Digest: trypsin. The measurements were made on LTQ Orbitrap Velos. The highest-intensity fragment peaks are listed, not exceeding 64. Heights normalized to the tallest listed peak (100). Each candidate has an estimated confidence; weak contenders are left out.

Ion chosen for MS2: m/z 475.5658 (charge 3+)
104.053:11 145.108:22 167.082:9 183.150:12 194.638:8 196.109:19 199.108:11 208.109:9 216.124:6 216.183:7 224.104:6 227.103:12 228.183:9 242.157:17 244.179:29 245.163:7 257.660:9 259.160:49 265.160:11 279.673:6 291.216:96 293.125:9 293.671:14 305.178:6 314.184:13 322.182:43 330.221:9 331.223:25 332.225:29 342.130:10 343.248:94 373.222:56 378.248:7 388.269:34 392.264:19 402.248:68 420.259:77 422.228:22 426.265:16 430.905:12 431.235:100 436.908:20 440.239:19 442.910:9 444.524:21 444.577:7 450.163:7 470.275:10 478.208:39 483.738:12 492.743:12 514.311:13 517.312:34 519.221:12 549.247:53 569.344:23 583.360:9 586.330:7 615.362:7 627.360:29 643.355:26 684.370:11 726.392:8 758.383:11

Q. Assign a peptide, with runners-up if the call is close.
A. [iTRAQ4plex]-VVPEDGS[Phospho]PEK[iTRAQ4plex] (prob. 90%)

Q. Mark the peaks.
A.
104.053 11 none
145.108 22 none
167.082 9 none
183.150 12 none
194.638 8 none
196.109 19 none
199.108 11 int(PE-CO)
208.109 9 none
216.124 6 none
216.183 7 a1
224.104 6 none
227.103 12 int(PE)
228.183 9 none
242.157 17 none
244.179 29 b1
245.163 7 none
257.660 9 none
259.160 49 y3^2+
265.160 11 none
279.673 6 none
291.216 96 y1
293.125 9 none
293.671 14 y4-H3PO4^2+
305.178 6 none
314.184 13 none
322.182 43 y5-H3PO4^2+
330.221 9 none
331.223 25 none
332.225 29 none
342.130 10 int(PED)
343.248 94 b2
373.222 56 none
378.248 7 none
388.269 34 none
392.264 19 none
402.248 68 y2-H2O
420.259 77 y2
422.228 22 none
426.265 16 none
430.905 12 none
431.235 100 none
436.908 20 none
440.239 19 none
442.910 9 prec-H3PO4^3+
444.524 21 none
444.577 7 none
450.163 7 none
470.275 10 none
478.208 39 none
483.738 12 none
492.743 12 y8-H3PO4^2+
514.311 13 none
517.312 34 y3
519.221 12 none
549.247 53 none
569.344 23 b4
583.360 9 none
586.330 7 y4-H3PO4
615.362 7 none
627.360 29 none
643.355 26 y5-H3PO4
684.370 11 b5
726.392 8 none
758.383 11 y6-H3PO4

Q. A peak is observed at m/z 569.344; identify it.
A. m/z 569.344 is identified as b4, representing the first 4 residues (VVPE), charge 1+.